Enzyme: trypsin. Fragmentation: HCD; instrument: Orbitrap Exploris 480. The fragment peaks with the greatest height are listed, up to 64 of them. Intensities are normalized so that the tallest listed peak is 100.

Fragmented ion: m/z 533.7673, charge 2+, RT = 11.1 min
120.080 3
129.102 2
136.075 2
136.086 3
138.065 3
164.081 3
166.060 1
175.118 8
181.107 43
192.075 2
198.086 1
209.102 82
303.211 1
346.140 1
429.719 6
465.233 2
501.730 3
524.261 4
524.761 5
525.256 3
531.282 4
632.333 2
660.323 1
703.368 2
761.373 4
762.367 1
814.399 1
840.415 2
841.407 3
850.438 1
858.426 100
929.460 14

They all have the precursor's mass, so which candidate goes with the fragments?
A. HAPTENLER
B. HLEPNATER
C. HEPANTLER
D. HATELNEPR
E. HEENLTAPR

It is A, HAPTENLER. b and y ions that find a matching peak: 9 for A, 3 for B, 5 for C, 6 for D and 3 for E.

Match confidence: very strong, 99%
Annotated peaks: 175.118 is y1, 531.282 is y4, 660.323 is y5, 761.373 is y6, 858.426 is y7, 429.719 is y7++, 929.460 is y8, 465.233 is y8++, 209.102 is b2, 840.415 is y7-H2O, 841.407 is y7-NH3, 181.107 is a2, 524.761 is p-H2O++, 525.256 is p-NH3++